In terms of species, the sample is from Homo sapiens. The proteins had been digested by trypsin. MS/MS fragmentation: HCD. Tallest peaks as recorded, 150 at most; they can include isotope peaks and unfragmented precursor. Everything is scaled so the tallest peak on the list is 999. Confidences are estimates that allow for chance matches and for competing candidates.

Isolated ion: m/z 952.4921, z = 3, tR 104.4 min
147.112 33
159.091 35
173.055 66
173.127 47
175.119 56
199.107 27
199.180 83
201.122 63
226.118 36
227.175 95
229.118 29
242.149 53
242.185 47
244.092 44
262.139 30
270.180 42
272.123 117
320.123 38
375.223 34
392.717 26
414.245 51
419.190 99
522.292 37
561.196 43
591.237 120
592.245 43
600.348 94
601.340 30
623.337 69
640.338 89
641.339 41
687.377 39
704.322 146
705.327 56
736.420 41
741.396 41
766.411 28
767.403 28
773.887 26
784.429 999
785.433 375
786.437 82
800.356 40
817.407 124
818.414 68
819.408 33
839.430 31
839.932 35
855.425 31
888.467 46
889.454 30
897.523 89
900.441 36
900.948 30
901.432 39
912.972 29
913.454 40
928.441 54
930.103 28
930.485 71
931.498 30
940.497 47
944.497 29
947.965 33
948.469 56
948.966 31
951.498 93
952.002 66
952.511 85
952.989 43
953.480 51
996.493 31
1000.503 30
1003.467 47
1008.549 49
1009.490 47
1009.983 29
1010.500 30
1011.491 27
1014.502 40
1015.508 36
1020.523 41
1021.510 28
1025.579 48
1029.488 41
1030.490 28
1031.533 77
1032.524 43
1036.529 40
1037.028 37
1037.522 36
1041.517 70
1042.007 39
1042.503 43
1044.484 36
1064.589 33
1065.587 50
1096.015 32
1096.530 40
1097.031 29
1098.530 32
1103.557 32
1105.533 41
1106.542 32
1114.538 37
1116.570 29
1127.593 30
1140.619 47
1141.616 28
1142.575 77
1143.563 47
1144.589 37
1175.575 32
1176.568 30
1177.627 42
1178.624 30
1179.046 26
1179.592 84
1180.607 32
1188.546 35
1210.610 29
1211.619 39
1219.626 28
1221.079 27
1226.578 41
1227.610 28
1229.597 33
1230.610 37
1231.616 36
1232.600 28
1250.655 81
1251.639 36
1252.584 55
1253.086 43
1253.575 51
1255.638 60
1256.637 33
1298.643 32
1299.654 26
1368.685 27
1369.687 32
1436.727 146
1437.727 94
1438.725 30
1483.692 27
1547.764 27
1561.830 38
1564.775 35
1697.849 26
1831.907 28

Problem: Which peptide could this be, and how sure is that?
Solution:
1) (carb)-EVFGDLLLTKPTEASADQLPSPSQLR (prob. 0.99)

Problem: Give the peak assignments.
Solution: 175.119 = y1; 600.348 = y5; 687.377 = y6; 784.429 = y7; 392.717 = y7++; 897.523 = y8; 1025.579 = y9; 1211.619 = y11; 1298.643 = y12; 1369.687 = y13; 912.972 = y17++; 173.055 = b1; 272.123 = b2; 419.190 = b3; 591.237 = b5; 704.322 = b6; 817.407 = b7; 930.485 = b8; 1031.533 = b9; 1036.529 = b19++; 766.411 = y7-H2O; 767.403 = y7-NH3; 1008.549 = y9-NH3; 839.932 = y16-H2O++; 1697.849 = b16-H2O; 199.107 = internal PT; 199.180 = internal LL-CO; 201.122 = internal DL-CO; 227.175 = internal LL; 229.118 = internal DL; 242.149 = internal QL; 244.092 = internal DQ; 320.123 = internal FGD; 592.245 = b5 isotope; 705.327 = b6 isotope; 785.433 = y7 isotope; 786.437 = y7 2nd isotope; 818.414 = b7 isotope; 1037.028 = b19++ isotope; 1037.522 = b19++ 2nd isotope; 1299.654 = y12 isotope

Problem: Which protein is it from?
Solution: 1-phosphatidylinositol 4,5-bisphosphate phosphodiesterase gamma-2 (PLCG2, P16885), residues 423 to 448.

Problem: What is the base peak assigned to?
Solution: The annotation at m/z 784.429 is y7, which stands for the last 7 residues (PSPSQLR), charge 1+.

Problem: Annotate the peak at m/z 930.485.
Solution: m/z 930.485 = b8; the first 8 residues (EVFGDLLL), charge 1+.

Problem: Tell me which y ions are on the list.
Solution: y1, y5, y6, y7, y8, y9, y11, y12, y13 and y17.